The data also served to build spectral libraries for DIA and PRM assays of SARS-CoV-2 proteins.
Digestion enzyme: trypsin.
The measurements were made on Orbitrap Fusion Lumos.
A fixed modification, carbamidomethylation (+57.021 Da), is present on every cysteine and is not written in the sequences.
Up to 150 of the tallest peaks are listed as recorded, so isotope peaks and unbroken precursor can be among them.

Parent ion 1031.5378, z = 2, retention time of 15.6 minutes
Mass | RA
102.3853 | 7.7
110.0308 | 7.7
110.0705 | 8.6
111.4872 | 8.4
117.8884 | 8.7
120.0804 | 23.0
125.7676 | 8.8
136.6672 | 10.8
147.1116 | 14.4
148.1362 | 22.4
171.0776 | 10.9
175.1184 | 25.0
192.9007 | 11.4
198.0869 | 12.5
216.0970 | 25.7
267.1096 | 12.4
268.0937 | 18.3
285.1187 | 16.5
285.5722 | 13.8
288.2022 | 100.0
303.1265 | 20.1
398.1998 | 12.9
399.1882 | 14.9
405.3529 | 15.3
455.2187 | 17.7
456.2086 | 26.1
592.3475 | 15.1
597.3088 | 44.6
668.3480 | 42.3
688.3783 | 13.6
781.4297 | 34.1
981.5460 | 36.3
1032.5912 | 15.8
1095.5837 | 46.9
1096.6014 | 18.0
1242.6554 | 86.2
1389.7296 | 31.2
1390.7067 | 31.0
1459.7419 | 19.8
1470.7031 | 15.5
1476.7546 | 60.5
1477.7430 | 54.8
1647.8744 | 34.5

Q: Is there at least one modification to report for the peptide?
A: Modifications to report: none.

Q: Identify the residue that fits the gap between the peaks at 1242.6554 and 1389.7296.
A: Spacing 147.0742 -> phenylalanine (F), residue mass 147.0684.

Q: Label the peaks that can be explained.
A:
imm. H: 110.07
imm. F: 120.08
y1+: 175.12
b2-H2O+: 198.09
b2+: 216.10
b3-H2O+: 285.12
y2+: 288.20
b3+: 303.13
b4-H2O+: 398.20
b4-NH3+: 399.19
b5-H2O+: 455.22
b5-NH3+: 456.21
y5+: 597.31
y6+: 668.35
y7+: 781.43
y9+: 981.55
y10+: 1095.58
y11+: 1242.66
y12+: 1389.73
y13-NH3+: 1459.74
y13+: 1476.75

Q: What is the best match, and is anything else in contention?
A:
1) QSSLGLSFFNSILAHGDLR: 99%

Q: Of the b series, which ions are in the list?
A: b2 and b3.

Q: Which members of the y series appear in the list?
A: y1, y2, y5, y6, y7, y9, y10, y11, y12 and y13.

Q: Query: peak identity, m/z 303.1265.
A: The peak at m/z 303.1265 is the ion b3+, which here means the first 3 residues (QSS), charge 1+.

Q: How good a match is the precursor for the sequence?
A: The mass error is -1.6 ppm, as the calculated m/z is 1031.5394.